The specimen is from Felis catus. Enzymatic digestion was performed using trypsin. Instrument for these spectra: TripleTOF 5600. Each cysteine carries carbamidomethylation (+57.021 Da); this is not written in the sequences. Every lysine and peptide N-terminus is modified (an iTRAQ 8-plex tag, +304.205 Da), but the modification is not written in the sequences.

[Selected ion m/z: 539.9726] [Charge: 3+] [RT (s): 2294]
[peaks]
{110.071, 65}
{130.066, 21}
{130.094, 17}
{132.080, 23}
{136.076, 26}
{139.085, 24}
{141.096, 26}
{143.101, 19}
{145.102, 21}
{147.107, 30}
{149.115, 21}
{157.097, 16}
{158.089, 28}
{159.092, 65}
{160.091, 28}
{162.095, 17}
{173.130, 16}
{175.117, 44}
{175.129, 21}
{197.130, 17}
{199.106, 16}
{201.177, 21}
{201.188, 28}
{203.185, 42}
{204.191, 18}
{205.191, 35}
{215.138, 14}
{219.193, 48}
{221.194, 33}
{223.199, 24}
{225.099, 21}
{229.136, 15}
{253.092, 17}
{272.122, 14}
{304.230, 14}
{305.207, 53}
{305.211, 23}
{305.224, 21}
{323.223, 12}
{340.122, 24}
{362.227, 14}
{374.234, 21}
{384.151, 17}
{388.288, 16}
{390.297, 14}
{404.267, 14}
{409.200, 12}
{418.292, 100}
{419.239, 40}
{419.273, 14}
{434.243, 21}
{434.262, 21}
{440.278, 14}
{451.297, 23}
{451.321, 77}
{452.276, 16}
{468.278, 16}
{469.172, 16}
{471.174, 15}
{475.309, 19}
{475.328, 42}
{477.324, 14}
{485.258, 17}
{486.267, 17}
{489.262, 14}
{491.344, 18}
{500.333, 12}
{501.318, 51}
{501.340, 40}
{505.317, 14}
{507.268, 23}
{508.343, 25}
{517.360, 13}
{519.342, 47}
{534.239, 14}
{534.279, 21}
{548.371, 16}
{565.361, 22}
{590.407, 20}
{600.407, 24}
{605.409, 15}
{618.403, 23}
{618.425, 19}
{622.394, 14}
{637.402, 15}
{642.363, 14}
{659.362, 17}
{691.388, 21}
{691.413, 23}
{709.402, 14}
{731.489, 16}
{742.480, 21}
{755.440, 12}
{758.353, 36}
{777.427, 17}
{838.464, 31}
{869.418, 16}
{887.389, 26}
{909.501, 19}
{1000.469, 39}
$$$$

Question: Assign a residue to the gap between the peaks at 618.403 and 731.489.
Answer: The separation is 113.086, consistent with leucine or isoleucine (L/I) at residue mass 113.084.

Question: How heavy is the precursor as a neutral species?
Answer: Mass (neutral) 1616.896 Da, computed as (m/z − 1.00728) × 3.

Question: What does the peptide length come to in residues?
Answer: The peptide has 11 residues.

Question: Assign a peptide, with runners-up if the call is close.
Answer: LTVLESHDMLR
Match confidence: very high

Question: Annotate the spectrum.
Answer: imm(H) = 110.071; y1-NH3+ = 158.089; y1+ = 175.117; cleaved tag = 305.211; SHD internal = 340.122; a1+ = 390.297; b1+ = 418.292; y3+ = 419.239; a2+ = 491.344; b2-H2O+ = 501.340; b2+ = 519.342; precursor-NH3+++ = 534.279; a3+ = 590.407; b3-H2O+ = 600.407; b3+ = 618.403; b4+ = 731.489; y6+ = 758.353; y7+ = 887.389; y8+ = 1000.469

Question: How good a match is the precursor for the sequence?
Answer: Error in ppm: +6.0 (calculated m/z 539.9694).

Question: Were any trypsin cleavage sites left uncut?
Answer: No, none.